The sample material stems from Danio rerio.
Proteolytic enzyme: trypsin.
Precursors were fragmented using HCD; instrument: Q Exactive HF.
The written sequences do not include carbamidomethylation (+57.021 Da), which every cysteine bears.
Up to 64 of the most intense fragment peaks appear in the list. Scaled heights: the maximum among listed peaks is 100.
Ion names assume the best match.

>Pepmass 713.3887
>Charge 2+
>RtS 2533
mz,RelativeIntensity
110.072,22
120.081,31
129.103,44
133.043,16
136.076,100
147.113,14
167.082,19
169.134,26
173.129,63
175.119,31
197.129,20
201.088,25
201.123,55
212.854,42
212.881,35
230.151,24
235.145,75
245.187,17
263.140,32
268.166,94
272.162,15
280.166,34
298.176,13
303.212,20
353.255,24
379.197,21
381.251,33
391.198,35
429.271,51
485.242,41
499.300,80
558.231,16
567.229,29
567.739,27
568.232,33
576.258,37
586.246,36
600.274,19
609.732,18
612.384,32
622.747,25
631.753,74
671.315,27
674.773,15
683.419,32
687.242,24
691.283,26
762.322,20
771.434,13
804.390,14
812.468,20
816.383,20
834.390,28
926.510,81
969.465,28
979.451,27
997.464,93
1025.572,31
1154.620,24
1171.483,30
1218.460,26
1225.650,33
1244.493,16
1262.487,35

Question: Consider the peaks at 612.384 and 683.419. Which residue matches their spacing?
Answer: Here the gap is 71.035, a match for alanine (A) with its residue mass of 71.037.

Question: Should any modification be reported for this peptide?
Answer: Modifications to report: none.

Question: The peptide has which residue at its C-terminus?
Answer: R, that is, arginine.

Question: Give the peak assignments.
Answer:
y1 +R	175.119
y4 +PQV	499.300
y5 +L	612.384
y6 +A	683.419
y7 +E	812.468
y8 +N	926.510
y9 +V	1025.572
y10 +E	1154.620
y11 +A	1225.650
b2 +TV	201.123
b3 +A	272.162
a2	173.129

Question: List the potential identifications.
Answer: TVAEVNEALPQVR, 99%